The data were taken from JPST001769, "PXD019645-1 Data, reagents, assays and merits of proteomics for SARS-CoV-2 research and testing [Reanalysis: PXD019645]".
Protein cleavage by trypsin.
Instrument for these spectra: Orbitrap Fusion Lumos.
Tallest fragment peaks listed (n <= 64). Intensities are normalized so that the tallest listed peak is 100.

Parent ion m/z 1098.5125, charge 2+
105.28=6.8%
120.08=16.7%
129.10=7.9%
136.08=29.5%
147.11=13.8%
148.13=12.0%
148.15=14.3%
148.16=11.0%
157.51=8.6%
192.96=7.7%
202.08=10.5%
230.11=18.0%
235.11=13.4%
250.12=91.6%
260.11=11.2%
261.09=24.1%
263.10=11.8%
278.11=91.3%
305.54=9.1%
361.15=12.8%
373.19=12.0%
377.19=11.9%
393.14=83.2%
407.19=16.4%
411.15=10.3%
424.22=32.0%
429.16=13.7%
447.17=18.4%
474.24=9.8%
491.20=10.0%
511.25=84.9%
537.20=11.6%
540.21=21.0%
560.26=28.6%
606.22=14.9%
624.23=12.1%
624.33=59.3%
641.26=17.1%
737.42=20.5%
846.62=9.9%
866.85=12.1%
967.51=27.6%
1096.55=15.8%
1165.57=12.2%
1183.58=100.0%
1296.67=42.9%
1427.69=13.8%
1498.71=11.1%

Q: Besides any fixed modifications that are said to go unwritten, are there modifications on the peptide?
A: None.

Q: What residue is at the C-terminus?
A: The residue is lysine (K).

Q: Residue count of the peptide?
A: It contains 18 residues.

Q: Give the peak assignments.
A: 1183.58: y10 | 250.12: a2 | 278.11: b2 | 511.25: y4 | 393.14: b3 | 624.33: y5 | 1296.67: y11 | 424.22: y3 | 136.08: imm Y | 967.51: y8 | 261.09: b2-NH3 | 540.21: b4 | 737.42: y6 | 447.17: SETE internal | 230.11: TQ internal | 641.26: b5 | 120.08: imm F | 407.19: y3-NH3 | 1096.55: y9 | 147.11: y1 | 1427.69: y12 | 361.15: TQM internal | 1165.57: y10-H2O | 624.23: b5-NH3 | 373.19: QMI internal | 260.11: b2-H2O | 202.08: SN internal | 129.10: y1-H2O

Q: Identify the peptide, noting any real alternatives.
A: NYDFTQMISETEILSNYK
Estimated probability: 0.99

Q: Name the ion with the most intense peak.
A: The peak at m/z 1183.58 belongs to y10, i.e. the last 10 residues (SETEILSNYK), charge 1+.

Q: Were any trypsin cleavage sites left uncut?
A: Zero.

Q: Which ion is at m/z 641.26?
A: The peak at m/z 641.26 is the ion b5, which here means the first 5 residues (NYDFT), charge 1+.